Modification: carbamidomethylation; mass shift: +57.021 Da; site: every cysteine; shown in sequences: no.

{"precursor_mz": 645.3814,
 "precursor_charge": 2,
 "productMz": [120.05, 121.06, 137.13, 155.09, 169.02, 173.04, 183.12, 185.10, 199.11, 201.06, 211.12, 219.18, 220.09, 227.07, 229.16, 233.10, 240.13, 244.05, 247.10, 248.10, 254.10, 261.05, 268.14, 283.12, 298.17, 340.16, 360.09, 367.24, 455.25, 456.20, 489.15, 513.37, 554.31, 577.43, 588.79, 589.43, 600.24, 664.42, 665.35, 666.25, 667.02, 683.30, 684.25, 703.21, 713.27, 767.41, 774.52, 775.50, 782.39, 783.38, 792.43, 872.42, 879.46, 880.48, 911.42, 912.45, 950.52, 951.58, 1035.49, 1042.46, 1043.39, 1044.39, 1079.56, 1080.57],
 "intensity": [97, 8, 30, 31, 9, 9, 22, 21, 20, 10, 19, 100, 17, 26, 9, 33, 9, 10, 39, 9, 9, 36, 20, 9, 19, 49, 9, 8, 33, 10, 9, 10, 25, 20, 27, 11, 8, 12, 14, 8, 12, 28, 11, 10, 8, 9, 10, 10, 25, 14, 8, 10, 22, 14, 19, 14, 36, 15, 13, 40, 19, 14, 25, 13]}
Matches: {"LPEASQSPLVLK[Label:13C(6)15N(2)]": 0.99}
PTMs: a heavy SILAC label on K12
Elemental formula: C52[13C]6H100N12[15N]2O18
Error: +0.0 ppm
Backbone bonds with an ion: 10 of 11
Protein's organism: Homo sapiens
Residues whose order the peaks leave open: P8-L9
Peak assignments: 340.16: b3 | 950.52: y9 | 155.09: y1 | 137.13: y1-H2O | 588.79: y11 2+ | 782.39: a8 | 1079.56: y10 | 879.46: y8 | 183.12: a2 | 577.43: y5 | 268.14: y2 | 211.12: b2 | 951.58: y9 isotope | 880.48: y8 isotope | 1080.57: y10 isotope | 664.42: y6 | 713.27: b7 | 792.43: y7 | 367.24: y3

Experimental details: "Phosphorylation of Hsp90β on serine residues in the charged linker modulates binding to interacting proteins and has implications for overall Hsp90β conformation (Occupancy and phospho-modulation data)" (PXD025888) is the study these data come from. The sample analysed here came from Homo sapiens. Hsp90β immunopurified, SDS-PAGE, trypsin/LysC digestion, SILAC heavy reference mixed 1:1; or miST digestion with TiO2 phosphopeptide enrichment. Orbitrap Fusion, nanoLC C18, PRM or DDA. The peptides were measured on Orbitrap Fusion. Fragment m/z values are accurate only to about 0.5.